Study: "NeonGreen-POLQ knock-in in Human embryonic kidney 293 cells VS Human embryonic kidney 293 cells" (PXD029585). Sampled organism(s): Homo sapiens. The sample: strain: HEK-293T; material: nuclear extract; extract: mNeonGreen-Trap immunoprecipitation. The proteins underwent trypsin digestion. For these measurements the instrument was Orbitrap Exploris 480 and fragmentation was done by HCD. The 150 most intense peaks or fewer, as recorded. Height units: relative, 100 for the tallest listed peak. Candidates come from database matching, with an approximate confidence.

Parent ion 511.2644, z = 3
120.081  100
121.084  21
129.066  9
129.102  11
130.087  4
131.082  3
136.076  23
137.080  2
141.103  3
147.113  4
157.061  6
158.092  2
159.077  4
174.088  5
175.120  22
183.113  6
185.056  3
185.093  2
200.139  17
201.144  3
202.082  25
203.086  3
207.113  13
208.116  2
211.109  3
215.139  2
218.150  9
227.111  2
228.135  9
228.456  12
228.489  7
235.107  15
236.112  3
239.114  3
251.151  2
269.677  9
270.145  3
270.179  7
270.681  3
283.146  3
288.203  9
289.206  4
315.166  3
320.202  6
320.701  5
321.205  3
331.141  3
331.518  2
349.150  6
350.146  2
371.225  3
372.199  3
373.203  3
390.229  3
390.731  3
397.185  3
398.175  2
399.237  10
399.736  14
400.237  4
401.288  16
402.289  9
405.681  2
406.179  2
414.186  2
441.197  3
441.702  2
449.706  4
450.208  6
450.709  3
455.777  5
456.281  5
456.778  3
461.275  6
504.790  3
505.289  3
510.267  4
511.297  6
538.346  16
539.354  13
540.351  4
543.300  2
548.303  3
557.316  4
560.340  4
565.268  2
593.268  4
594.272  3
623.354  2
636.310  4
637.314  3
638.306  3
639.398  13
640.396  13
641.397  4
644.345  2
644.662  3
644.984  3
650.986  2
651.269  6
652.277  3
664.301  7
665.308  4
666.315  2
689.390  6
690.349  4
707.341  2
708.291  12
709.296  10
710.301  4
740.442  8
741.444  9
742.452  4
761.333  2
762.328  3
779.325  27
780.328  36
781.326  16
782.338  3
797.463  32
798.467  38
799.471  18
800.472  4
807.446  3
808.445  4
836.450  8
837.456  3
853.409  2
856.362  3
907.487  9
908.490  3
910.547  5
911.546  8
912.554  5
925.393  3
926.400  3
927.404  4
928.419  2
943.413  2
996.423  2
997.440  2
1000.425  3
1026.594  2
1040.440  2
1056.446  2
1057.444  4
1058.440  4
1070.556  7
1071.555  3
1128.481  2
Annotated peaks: Imm-F (120.081) | Imm-Y (136.076) | Imm-F M+1 (121.084) | a2 (200.139) | y1-H2O (129.102) | y8 (907.487) | b2 (228.135) | y2 (218.150) | y7 (836.450) | y9 (1070.556) | y6 (689.390) | y4 (461.275) | NSF internal (349.150) | y5 (560.340) | y1 (147.113) | y1-NH3 (130.087) | y8 M+1 (908.490) | b2-NH3 (211.109) | b3 (315.166) | y7 M+1 (837.456) | NSF-H2O internal (331.141) | y9 M+1 (1071.555) | a2 M+1 (201.144) | Imm-Y M+1 (137.080)
Proposed peptide: INSFYAFEVKDAK [secure, 99%]
PTMs: none | Formula: C72H106N16O21 | Precursor mass error: -0.3 ppm | From protein: Probable glutathione peroxidase 8 (GPX8, Q8TED1) | Observed mass: 1530.771 Da | Order not fixed by the main ion series: I1-N2, K10-D11
Another precursor seems to contribute: AGSRYEDFSNLGTTHLLR, 4+, precursor 510.01. Ions: b2 (129.066) | y1 (175.120) | y2 (288.203) | b4 (372.199) | y3 (401.288) | y4 (538.346) | y5 (639.398) | b6 (664.301) | y6 (740.442) | y7 (797.463) | y8 (910.547) | b8 (926.400)